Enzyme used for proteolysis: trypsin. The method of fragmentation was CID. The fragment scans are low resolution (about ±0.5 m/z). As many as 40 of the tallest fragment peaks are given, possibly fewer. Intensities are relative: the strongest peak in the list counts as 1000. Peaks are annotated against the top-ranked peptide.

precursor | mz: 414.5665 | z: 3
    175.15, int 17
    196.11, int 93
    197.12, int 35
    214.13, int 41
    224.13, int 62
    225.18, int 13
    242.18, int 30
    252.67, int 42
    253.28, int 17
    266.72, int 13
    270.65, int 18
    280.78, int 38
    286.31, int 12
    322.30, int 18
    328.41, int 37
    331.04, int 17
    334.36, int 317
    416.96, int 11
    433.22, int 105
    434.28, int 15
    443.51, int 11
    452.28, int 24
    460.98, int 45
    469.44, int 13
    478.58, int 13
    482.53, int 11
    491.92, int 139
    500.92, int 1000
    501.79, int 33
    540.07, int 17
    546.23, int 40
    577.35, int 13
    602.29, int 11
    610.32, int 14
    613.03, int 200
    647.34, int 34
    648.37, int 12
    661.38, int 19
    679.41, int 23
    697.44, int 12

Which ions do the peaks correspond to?
500.92 [y8^2] | 334.36 [y8^3] | 491.92 [y8-H2O^2] | 433.22 [y3] | 224.13 [b2-H2O] | 460.98 [b8-H2O^2] | 214.13 [a2] | 546.23 [y4] | 647.34 [y5] | 242.18 [b2] | 452.28 [y7^2] | 679.41 [b6-NH3] | 434.28 [y3 13C] | 648.37 [y5 13C]

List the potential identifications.
QIPAK(cam)TLEER
Match probability: 0.90

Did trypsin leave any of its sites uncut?
Zero.

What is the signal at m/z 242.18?
At m/z 242.18 the ion is b2, which denotes the first 2 residues (QI), charge 1+.

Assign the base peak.
Peak at m/z 500.92, assigned y8^2: the last 8 residues (PAKTLEER), charge 2+.